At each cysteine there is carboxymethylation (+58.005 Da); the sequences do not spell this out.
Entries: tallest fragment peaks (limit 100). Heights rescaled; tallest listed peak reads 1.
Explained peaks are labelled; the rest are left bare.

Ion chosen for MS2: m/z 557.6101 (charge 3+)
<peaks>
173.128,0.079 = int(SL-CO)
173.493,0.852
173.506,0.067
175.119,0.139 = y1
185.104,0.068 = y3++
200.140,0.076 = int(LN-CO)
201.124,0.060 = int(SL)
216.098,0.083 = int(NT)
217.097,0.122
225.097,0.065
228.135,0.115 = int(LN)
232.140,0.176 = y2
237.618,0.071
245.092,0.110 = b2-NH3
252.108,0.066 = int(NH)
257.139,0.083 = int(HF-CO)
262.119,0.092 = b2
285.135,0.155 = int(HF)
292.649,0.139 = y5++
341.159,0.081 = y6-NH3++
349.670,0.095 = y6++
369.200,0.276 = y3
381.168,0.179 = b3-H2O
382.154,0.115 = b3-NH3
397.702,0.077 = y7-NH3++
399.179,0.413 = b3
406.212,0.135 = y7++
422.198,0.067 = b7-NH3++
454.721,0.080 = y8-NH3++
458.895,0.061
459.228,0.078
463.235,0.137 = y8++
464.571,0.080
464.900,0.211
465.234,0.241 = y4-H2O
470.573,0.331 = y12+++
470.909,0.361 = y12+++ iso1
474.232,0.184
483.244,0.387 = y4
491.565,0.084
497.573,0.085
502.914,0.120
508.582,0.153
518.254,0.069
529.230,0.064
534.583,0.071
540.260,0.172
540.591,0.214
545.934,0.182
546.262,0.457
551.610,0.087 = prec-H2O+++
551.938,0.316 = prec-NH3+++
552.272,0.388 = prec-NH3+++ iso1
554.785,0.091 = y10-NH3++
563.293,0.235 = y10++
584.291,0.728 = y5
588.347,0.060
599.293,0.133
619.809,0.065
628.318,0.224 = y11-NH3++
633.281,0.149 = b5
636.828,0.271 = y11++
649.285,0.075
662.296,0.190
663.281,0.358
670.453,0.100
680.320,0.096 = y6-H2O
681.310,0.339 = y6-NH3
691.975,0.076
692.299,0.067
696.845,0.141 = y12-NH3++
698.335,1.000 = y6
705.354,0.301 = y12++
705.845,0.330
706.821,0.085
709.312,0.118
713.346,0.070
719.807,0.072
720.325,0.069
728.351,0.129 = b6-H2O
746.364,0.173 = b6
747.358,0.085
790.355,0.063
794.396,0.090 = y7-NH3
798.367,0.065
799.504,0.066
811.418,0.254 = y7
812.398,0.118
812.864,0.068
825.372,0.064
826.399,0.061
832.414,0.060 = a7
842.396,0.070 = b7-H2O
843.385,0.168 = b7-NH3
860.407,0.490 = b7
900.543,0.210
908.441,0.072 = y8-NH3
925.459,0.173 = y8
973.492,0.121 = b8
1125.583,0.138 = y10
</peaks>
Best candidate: FNHFSLNLNTNHGR
Estimated confidence: 0.99
Molecular formula: C73H107N25O21
Error: +0.7 ppm
Share of listed intensity explained: 64%
Backbone bonds with an ion: 12 of 13
Residues whose order the peaks leave open: F1-N2

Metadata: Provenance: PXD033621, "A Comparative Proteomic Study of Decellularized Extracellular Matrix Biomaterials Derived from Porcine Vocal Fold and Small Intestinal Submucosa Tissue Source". The sample under study is from Sus scrofa. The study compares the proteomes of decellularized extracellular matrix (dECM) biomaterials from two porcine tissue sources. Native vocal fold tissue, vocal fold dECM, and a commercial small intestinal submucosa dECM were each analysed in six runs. Recorded for this sample: material: vocal fold; treatment: native (not decellularized). Protein digestion was performed with trypsin. The spectra were recorded on Orbitrap Fusion.